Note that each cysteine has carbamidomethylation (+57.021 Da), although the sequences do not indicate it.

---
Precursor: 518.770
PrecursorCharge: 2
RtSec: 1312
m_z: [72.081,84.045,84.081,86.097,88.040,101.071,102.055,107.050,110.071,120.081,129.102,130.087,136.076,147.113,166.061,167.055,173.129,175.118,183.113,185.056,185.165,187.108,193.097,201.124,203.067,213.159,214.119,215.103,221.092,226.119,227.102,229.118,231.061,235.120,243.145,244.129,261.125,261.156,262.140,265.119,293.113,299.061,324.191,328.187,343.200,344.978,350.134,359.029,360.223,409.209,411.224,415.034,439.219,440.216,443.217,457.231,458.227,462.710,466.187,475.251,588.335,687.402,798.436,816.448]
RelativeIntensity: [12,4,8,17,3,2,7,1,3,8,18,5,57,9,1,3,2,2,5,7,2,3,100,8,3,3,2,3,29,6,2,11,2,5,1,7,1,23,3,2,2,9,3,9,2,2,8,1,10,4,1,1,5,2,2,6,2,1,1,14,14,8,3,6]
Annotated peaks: y1 +K 147.113 | y2 +N 261.156 | y3 +V 360.223 | y4 +D 475.251 | y5 +L 588.335 | y6 +V 687.402 | y7 +E 816.448 | b2 +GY 221.092 | b3 +E 350.134 | y1-H2O 129.102 | y1-NH3 130.087 | y2-H2O 243.145 | y2-NH3 244.129 | y3-NH3 343.200 | y4-NH3 458.227 | y7-H2O 798.436 | a2 193.097 | int VL-CO 185.165 | int DV-CO 187.108 | int EV-CO 201.124 | int VL 213.159 | int VN 214.119 | int DV 215.103 | int EV 229.118 | int YE-CO 265.119 | int YE 293.113 | int VLD 328.187 | int EVLD 457.231 | Imm-V 72.081 | Imm-E-H2O 84.045 | Imm-K-NH3 84.081 | Imm-L/I 86.097 | Imm-D 88.040 | Imm-E 102.055 | Imm-Y 136.076
Peptide call: GYEVLDVNK
Est. probability: 0.99
Other contenders: n/a
Molecular formula: C46H73N11O16
Calculated monoisotopic mass: 1035.5237 Da
From protein: Heat shock protein 90, putative (PF3D7_1443900, Q8IL32)
Taxon: Plasmodium falciparum
Measured neutral mass: 1035.525 Da
Order taken from the database: G1-Y2

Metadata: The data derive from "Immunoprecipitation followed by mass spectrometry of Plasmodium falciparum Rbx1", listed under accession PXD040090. Origin (species): Plasmodium falciparum 3D7. Sample conditions: genotype: episomal PfRbx1-myc expression; treatment: Myc-Trap immunoprecipitation; extract: anti-Myc immunoprecipitate eluate. Peptides were generated by digestion with trypsin. Instrument: Q Exactive HF; fragmentation: HCD.